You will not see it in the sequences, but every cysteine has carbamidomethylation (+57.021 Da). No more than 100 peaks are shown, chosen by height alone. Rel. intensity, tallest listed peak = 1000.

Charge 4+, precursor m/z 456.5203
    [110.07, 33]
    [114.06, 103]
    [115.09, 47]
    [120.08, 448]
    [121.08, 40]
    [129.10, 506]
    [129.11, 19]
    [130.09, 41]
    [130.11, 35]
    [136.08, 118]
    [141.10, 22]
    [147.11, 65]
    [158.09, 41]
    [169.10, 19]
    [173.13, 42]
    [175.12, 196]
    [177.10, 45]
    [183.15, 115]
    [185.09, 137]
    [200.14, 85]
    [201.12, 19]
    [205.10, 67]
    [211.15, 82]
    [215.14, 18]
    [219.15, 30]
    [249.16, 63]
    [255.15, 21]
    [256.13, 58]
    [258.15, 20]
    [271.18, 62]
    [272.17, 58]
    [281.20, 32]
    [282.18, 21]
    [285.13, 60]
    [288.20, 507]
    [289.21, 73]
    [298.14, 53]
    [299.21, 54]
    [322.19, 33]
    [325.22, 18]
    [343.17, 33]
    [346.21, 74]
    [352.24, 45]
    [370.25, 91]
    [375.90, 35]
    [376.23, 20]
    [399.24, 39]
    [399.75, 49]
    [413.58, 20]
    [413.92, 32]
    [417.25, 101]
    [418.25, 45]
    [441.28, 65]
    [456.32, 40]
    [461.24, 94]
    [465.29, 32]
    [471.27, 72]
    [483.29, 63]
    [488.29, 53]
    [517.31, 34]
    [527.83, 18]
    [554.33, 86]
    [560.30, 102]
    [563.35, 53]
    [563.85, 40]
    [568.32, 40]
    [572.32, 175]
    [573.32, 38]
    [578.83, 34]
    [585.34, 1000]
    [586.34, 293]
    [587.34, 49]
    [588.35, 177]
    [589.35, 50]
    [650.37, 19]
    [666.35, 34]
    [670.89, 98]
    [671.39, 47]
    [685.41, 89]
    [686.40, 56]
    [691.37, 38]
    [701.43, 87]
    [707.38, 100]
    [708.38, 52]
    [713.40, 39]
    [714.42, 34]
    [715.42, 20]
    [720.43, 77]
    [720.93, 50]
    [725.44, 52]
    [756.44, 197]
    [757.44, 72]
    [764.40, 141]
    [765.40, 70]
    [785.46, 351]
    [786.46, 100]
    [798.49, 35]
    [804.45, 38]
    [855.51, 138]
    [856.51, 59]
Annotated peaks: 175.12 (y1+ +R) | 288.20 (y2+ +L) | 417.25 (y3+ +E) | 488.29 (y4+ +A) | 585.34 (y5+ +P) | 578.83 (y10++) | 670.89 (y12++ +AL) | 720.43 (y13++ +V) | 855.51 (y16++ +AAK) | 114.06 (b1+ +(ac)-A) | 185.09 (b2+ +A) | 256.13 (b3+ +A) | 483.29 (b5+ +KV) | 554.33 (b6+ +A) | 413.58 (b12+++) | 158.09 (y1-NH3+) | 271.18 (y2-NH3+) | 399.24 (y3-H2O+) | 568.32 (y5-NH3+) | 465.29 (b5-H2O+) | 298.14 (internal-PAE) | 299.21 (internal-AKV) | 343.17 (internal-RAD) | 370.25 (internal-AAKV) | 471.27 (internal-KRAD) | 129.11 (Imm-R) | 289.21 (y2+ iso1) | 586.34 (y5+ iso1) | 587.34 (y5+ iso2) | 671.39 (y12++ iso1) | 720.93 (y13++ iso1)
Top candidate: (ac)-AAAKVALTKRADPAELR
Confidence: 99%
Modifications: acetylation on the N-terminus
Chemical formula: C79H139N25O24
Precursor mass error: +5.3 ppm
Bond coverage: 12 of 16
From protein: Electrogenic aspartate/glutamate antiporter SLC25A13, mitochondrial (SLC25A13, Q9UJS0)
Observed mass: 1822.052 Da
Stretches of unproven order: T8-D12

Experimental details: The biological source of the sample is Homo sapiens. Protease: trypsin. MS2 fragmentation method: HCD.